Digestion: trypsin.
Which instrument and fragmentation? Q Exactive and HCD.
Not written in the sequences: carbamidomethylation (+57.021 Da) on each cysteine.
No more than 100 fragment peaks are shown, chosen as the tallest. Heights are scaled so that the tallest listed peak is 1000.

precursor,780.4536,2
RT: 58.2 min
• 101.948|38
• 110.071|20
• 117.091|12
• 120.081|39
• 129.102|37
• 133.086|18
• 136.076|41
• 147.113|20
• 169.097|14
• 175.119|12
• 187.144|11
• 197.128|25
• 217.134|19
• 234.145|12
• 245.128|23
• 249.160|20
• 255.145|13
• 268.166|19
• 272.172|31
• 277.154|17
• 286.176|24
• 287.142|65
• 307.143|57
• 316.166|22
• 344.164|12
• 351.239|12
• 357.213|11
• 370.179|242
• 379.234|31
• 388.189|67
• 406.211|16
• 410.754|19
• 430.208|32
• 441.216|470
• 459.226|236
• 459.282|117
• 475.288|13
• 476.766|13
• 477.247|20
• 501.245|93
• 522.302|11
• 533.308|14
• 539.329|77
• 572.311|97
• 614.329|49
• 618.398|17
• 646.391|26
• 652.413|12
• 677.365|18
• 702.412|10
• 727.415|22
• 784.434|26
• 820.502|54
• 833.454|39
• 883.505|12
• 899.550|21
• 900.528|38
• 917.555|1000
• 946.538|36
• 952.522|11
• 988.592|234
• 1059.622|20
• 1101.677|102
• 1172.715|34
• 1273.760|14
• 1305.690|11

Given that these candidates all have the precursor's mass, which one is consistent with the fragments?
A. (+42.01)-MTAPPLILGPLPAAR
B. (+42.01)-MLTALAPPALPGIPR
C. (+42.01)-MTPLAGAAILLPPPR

(B)
Matched fragment ions of the b and y series: 1 for A, 16 for B and 2 for C.

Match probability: 0.99
Ion assignments: y(9) (917.555); b(4)-H2O (441.216); b(3)-H2O (370.179); b(4) (459.226); y(10) (988.592); y(9)++ (459.282); y(11) (1101.677); b(5) (572.311); y(5) (539.329); b(3) (388.189); b(2) (287.142); y(8) (820.502); y(9)-NH3 (900.528); y(12) (1172.715); internal LAPP (379.234); y(2) (272.172); internal LTA (286.176); internal LPG (268.166); y(8)++ (410.754); internal AP (169.097); internal PPALPG (533.308); y(13) (1273.760); y(2)-NH3 (255.145); y(1) (175.119); y(6) (652.413); internal TALA (357.213); y(5)-NH3 (522.302)